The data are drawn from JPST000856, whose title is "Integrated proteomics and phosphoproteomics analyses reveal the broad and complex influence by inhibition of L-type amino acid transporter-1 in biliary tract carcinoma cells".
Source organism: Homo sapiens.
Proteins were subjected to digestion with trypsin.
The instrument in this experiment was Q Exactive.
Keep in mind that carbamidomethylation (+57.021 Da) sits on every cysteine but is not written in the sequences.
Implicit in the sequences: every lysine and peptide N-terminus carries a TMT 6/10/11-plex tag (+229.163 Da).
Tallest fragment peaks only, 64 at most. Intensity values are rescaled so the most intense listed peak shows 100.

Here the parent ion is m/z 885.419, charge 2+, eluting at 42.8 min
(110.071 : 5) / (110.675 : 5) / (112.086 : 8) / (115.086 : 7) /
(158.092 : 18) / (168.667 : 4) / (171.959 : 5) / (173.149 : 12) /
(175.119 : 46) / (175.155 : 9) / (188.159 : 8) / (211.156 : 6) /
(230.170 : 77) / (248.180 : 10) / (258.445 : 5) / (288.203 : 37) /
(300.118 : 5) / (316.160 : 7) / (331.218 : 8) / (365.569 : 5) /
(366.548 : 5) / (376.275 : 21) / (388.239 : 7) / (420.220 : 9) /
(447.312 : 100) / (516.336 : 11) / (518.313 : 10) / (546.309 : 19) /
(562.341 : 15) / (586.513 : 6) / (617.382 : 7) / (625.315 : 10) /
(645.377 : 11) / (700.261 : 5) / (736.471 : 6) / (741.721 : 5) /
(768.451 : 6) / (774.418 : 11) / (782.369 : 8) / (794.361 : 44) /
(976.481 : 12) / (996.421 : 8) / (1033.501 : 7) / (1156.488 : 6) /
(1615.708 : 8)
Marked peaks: 112.086 = imm(R-NH3), 158.092 = y1-NH3, 175.119 = y1, 230.170 = cleaved tag, 316.160 = y3-NH3, 331.218 = b1, 388.239 = b2, 420.220 = y4, 518.313 = a4, 546.309 = b4, 617.382 = a5, 645.377 = b5, 774.418 = b6, 794.361 = y8, 976.481 = b8, 996.421 = y10, 1033.501 = b9
Sequences that fit:
* TGGTVESDGSTESTGR (0.99)
Modifications: only the fixed ones
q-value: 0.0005
From protein: Trinucleotide repeat-containing gene 6A protein (TNRC6A, Q8NDV7)
Taxon: Homo sapiens